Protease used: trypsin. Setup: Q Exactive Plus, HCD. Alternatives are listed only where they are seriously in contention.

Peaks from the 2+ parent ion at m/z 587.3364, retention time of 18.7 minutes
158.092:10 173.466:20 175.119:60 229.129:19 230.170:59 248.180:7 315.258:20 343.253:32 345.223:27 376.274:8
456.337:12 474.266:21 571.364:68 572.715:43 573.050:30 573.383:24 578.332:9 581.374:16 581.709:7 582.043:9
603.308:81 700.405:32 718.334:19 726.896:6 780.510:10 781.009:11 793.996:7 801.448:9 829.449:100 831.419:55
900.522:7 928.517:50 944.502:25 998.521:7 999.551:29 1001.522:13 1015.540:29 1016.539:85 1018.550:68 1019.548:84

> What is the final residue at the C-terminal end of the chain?
The residue is arginine (R).

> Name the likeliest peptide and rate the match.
{"(tmt)-ILDEEVAR": "99%"}

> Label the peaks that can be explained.
158.092,y1-NH3
175.119,y1
229.129,y2-NH3
230.170,intact tag
315.258,a1
343.253,b1
345.223,y3
456.337,b2
474.266,y4
571.364,b3
578.332,parent-H2O++
603.308,y5
700.405,b4
718.334,y6
829.449,b5
831.419,y7
900.522,a6
928.517,b6
999.551,b7

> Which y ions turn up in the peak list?
y1, y3, y4, y5, y6 and y7.

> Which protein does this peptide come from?
Adenosylhomocysteinase (CTHT_0031560, G0S4M7, Chaetomium thermophilum), residues 406 to 413.

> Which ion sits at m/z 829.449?
The annotation at m/z 829.449 is b5, which stands for the first 5 residues (ILDEE), charge 1+.